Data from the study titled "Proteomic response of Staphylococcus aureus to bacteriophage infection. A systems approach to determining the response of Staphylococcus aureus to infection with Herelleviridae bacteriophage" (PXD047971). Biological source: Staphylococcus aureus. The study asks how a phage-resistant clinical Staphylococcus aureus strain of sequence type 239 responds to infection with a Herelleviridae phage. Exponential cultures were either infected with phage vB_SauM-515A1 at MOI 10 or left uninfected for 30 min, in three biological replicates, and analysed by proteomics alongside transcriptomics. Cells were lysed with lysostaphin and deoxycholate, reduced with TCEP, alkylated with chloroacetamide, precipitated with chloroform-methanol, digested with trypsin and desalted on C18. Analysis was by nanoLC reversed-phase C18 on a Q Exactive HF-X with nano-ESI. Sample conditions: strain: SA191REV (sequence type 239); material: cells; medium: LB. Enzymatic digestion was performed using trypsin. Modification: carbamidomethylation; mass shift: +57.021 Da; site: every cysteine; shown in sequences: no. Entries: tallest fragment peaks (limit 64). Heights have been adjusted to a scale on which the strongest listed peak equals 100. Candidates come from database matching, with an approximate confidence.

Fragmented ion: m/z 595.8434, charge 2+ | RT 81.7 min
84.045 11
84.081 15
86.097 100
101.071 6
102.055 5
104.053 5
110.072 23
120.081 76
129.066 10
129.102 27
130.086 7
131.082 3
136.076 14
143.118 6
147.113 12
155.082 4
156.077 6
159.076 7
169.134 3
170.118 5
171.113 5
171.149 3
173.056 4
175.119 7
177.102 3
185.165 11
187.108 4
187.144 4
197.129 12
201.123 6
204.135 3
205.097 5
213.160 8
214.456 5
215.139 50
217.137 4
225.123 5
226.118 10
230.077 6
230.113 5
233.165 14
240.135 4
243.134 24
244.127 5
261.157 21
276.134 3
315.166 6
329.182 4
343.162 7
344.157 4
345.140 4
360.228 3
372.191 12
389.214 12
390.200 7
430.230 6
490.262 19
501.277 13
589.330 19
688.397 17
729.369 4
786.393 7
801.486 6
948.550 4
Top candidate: EIFLVVTGANK
Reliability: 0.50
Other candidates: EIFIVVTGANK (prob. 0.50)
Neutral mass: 1189.672 Da
Ions assigned (best match):
| m/z | ion |
|---|---|
| 84.045 | imm. E-H2O |
| 84.081 | imm. K-NH3 |
| 86.097 | imm. L/I |
| 101.071 | int. GA-CO |
| 102.055 | a1 |
| 120.081 | imm. F |
| 129.066 | int. GA |
| 129.102 | y1-H2O |
| 130.086 | y1-NH3 |
| 131.082 | int. TG-CO |
| 147.113 | y1 |
| 159.076 | int. TG |
| 185.165 | int. LV-CO |
| 201.123 | int. VT |
| 213.160 | int. LV |
| 215.139 | a2 |
| 225.123 | b2-H2O |
| 230.113 | int. TGA |
| 243.134 | b2 |
| 244.127 | y2-NH3 |
| 261.157 | y2 |
| 315.166 | y3-NH3 |
| 329.182 | int. VTGA |
| 344.157 | int. TGAN |
| 360.228 | int. FLV |
| 372.191 | b3-H2O |
| 389.214 | y4 |
| 390.200 | b3 |
| 490.262 | y5 |
| 589.330 | y6 |
| 688.397 | y7 |
| 801.486 | y8 |
| 948.550 | y9 |